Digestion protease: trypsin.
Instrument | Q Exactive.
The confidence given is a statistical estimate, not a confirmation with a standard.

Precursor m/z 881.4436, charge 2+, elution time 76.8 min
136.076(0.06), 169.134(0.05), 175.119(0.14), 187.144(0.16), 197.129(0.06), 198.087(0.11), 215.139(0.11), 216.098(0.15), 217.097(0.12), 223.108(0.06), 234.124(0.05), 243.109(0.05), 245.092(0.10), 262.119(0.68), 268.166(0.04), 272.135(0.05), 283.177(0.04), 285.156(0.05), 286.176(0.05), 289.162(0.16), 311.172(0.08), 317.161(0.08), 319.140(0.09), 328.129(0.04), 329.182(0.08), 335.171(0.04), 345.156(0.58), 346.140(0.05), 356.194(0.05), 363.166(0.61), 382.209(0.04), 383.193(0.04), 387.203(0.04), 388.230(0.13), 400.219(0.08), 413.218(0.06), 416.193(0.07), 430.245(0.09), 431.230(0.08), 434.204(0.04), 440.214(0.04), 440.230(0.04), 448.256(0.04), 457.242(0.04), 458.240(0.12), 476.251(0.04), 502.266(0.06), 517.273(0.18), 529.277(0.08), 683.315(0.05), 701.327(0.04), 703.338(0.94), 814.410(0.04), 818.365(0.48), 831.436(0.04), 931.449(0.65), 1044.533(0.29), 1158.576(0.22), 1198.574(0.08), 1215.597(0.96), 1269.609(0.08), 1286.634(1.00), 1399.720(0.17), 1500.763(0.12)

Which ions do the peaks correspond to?
- y1 +R, 175.119
- y2 +N, 289.162
- y3 +V, 388.230
- y4 +E, 517.273
- y6 +GE, 703.338
- y7 +D, 818.365
- y8 +L, 931.449
- y9 +L, 1044.533
- y10 +N, 1158.576
- y11 +G, 1215.597
- y12 +A, 1286.634
- y13 +L, 1399.720
- y14 +T, 1500.763
- b2 +FN, 262.119
- b3 +T, 363.166
- b4 +L, 476.251
- b8, 831.436
- y2-NH3, 272.135
- y11-NH3, 1198.574
- y12-NH3, 1269.609
- b2-NH3, 245.092
- b3-H2O, 345.156
- b3-NH3, 346.140
- b4-H2O, 458.240
- b5-H2O, 529.277
- b7-NH3, 701.327
- b8-NH3, 814.410
- a2, 234.124
- a3, 335.171
- a4, 448.256
- internal TL-CO, 187.144
- internal TL-H2O, 197.129
- internal NT-H2O, 198.087
- internal TL, 215.139
- internal NT, 216.098
- internal AGN, 243.109
- internal TLA-H2O, 268.166
- internal GNL, 285.156
- internal TLA, 286.176
- internal NTL-H2O, 311.172
- internal NTL, 329.182
- internal LAGN, 356.194
- internal NTLA, 400.219

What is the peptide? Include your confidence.
FNTLAGNLLDGEEVNR
Reliability: 0.99
Lower-ranked matches: none in contention

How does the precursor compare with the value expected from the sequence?
The theoretical value, m/z 881.4419, yields a relative error of +1.9 ppm.